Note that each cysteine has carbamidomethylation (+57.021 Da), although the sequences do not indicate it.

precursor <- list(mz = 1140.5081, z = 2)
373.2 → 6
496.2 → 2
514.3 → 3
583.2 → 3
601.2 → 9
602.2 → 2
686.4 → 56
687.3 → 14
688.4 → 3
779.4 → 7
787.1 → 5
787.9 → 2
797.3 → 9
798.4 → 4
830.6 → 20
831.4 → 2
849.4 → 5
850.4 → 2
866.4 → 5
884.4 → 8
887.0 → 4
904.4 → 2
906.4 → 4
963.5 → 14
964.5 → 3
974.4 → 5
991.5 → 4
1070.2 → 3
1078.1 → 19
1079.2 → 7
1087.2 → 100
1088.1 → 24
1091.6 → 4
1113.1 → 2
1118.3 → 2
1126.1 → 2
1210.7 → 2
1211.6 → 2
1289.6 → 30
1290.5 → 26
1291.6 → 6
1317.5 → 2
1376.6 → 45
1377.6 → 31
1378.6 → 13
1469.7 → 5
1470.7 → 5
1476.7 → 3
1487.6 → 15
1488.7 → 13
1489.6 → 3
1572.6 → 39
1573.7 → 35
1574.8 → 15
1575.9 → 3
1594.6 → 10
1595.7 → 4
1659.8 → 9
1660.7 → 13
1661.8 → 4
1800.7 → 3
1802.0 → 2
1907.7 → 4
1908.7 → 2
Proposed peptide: unassigned
Neutral mass: 2279.002 Da

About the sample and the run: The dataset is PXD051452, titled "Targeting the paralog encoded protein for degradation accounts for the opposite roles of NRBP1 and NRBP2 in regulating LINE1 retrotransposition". The sample comes from Homo sapiens. The study asks how the paralogous pseudokinases NRBP1 and NRBP2 regulate LINE1 retrotransposition. Endogenous NRBP1/2 was immunoprecipitated from MCF-7 cells with an antibody recognising both proteins and compared with a normal rabbit IgG control, in three replicates, to define the interactome. Recorded for this sample: strain: MCF-7; material: cells; extract: immunoprecipitate, in-gel trypsin digest. The peptides result from digestion with trypsin. Fragment m/z values are accurate only to about 0.5.